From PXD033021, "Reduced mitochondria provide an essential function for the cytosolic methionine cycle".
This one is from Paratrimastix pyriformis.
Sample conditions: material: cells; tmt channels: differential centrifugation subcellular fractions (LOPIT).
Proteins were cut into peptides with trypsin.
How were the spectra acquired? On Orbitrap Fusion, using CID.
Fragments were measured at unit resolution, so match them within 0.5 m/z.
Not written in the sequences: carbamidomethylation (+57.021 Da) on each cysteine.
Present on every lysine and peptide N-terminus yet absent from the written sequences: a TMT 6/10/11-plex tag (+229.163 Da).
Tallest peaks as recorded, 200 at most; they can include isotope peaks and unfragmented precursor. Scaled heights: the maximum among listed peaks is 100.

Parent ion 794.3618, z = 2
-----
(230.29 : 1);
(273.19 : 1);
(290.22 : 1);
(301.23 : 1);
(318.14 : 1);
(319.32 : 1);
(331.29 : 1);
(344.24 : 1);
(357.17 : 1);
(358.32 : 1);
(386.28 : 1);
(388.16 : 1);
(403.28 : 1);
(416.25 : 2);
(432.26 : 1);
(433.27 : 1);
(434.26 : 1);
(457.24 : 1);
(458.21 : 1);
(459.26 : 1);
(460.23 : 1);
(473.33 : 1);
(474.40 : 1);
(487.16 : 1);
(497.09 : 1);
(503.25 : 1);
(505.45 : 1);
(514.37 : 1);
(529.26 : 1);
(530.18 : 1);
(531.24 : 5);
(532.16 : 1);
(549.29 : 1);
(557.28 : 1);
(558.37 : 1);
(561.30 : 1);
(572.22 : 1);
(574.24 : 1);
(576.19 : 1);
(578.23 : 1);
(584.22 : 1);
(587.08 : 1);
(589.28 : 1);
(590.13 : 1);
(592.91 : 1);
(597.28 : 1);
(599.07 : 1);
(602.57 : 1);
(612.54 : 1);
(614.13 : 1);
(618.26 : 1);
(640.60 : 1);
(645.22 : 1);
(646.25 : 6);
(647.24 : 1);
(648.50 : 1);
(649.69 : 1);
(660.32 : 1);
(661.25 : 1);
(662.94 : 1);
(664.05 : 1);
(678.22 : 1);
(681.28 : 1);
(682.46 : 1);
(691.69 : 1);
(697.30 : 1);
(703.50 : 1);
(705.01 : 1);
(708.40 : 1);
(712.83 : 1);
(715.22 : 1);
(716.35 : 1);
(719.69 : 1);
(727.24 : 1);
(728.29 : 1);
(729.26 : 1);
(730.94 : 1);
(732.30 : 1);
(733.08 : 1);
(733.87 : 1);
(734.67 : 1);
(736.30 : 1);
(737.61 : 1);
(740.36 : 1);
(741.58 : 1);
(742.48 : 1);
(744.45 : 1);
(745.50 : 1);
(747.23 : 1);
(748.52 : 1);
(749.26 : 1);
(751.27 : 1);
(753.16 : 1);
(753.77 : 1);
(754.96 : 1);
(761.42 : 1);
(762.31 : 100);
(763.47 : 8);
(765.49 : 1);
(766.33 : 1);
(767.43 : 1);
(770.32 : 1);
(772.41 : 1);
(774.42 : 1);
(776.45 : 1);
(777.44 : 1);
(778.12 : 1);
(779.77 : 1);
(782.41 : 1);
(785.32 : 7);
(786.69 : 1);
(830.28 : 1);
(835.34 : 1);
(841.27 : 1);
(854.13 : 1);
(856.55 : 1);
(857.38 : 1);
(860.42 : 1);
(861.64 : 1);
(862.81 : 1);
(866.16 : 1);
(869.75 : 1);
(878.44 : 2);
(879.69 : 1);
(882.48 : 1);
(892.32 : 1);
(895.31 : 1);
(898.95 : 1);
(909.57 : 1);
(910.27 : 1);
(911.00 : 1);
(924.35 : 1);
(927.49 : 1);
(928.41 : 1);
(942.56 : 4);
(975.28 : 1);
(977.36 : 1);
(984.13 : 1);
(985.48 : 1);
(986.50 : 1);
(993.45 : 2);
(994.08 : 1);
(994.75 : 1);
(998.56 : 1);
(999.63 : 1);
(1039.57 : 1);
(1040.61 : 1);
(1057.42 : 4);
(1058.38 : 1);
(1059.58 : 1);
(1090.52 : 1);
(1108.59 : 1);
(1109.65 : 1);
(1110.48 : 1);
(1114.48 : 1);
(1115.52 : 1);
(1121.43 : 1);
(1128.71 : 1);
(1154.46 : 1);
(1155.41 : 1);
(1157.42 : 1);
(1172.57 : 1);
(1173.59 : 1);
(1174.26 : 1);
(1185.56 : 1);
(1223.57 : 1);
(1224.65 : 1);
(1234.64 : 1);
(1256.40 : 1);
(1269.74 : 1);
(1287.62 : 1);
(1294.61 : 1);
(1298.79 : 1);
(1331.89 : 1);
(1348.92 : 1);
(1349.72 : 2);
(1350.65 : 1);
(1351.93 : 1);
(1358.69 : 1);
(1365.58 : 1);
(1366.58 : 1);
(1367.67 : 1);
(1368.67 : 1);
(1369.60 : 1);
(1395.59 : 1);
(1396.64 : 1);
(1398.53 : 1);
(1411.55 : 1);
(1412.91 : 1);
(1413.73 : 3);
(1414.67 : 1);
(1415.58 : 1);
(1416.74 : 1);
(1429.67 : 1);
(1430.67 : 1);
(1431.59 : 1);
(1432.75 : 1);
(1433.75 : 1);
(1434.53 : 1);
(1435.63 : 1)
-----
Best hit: ADDDTYM(+15.99)QLDR (confidence 99%)
Modifications: oxidation on M7; Formula: C62[13C]4H103N16[15N]O26S; Mass error: +0.3 ppm; Share of listed intensity explained: 12%; Bonds covered: 3 of 10; Protein: Hexosyltransferase (PAPYR_10040, A0ABQ8U6T3); Neutral mass: 1586.709 Da
Peak labels:
* 416.25 = b2
* 646.25 = b4
* 647.24 = b4 isotope
* 785.32 = p-H2O^2+
* 942.56 = y7
* 1413.73 = b10
* 1414.67 = b10 isotope